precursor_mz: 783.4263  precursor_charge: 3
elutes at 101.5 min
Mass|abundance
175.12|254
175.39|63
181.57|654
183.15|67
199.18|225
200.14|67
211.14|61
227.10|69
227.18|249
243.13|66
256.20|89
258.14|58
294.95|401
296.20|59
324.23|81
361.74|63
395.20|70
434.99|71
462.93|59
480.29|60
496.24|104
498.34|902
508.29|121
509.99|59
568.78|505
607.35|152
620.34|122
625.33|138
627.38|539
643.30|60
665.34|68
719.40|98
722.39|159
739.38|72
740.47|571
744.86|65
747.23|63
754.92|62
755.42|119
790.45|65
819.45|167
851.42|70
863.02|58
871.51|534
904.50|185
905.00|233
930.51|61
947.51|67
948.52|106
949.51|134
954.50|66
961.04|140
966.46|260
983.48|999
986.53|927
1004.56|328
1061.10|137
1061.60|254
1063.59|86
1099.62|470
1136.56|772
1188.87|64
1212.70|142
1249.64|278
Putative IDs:
* K(+42.01)SHIVDEDK(+42.01)LLDMLEPLLR | 90%
Mods: acetylation on K1 and acetylation on K9; Formula: C104H174N26O33S; Monoisotopic mass: 2347.2457 Da; Share of listed intensity explained: 59%; Bond coverage: 15 of 18; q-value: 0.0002; Protein: Adenylate kinase isoenzyme 6 homolog FAP7 (FAP7, Q12055); Species: Saccharomyces cerevisiae; Precursor neutral mass: 2347.257 Da; Order not fixed by the main ion series: K1-S2, P16-L18
Marked peaks: {"y(8)": 986.53, "y(4)": 498.34, "b(9)": 1136.56, "y(6)": 740.47, "y(5)": 627.38, "y(7)": 871.51, "b(9)++": 568.78, "y(9)": 1099.62, "b(10)": 1249.64, "b(8)": 966.46, "y(1)": 175.12, "LL internal": 227.18, "LL-CO internal": 199.18, "b(6)": 722.39, "b(5)": 607.35, "y(10)": 1212.70, "b(10)++": 625.33, "b(4)": 508.29, "PLL internal": 324.23, "b(12)++": 739.38, "b(3)": 395.20, "b(7)": 851.42, "EP internal": 227.10, "PL-CO internal": 183.15, "LE internal": 243.13, "PL internal": 211.14, "a(4)": 480.29, "b(2)": 258.14}

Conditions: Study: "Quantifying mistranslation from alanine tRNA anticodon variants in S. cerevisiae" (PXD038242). Taxonomy: Saccharomyces cerevisiae. Sample details: material: cells; medium: medium lacking leucine and uracil. Proteolytic enzyme: trypsin. Acquisition: HCD on Orbitrap Eclipse.